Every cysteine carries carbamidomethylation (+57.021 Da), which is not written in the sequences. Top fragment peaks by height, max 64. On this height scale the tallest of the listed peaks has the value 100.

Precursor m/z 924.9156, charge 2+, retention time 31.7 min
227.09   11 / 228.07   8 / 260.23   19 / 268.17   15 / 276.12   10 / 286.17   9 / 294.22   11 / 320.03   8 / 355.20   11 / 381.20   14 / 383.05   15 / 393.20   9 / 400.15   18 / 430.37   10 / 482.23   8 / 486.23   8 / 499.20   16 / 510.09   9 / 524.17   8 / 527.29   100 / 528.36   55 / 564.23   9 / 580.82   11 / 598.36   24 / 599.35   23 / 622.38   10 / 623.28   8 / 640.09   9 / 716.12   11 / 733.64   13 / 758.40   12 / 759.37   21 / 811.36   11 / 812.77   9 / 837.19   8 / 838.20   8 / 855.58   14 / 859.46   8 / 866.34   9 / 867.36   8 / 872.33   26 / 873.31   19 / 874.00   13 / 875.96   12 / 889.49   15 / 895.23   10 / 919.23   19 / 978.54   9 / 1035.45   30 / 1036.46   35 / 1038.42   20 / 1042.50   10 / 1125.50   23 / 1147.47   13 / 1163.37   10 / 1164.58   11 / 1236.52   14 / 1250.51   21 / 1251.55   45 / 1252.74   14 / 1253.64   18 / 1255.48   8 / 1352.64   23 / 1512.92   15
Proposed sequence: SSYGGM(+15.99)SQYNCAPGLLK (near certain, 99%)
Formula: C78H121N21O27S2; Monoisotopic mass: 1847.8182 Da; Precursor error: -0.9 ppm; Share of listed intensity explained: 32%; Bonds covered: 9 of 16; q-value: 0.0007; From protein: Forkhead box protein O1 (FOXO1, Q12778); Residues: 447-463
Interpreted peaks:
y2 260.23
y4 430.37
y5 527.29
y6 598.36
y7 758.40
y8 872.33
y9 1035.45
y10 1163.37
y11 1250.51
b11 1251.55
y3-H2O 355.20
b3-H2O 320.03
b11 iso1 1252.74

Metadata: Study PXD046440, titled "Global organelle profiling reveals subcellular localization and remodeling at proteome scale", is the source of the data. Species in the dataset: Homo sapiens and Human coronavirus OC43. Conditions of this sample: strain: HEK293; material: cells. Digest: trypsin. How were the spectra acquired? On Orbitrap Fusion Lumos, using HCD. Fragments were measured at unit resolution, so match them within 0.5 m/z.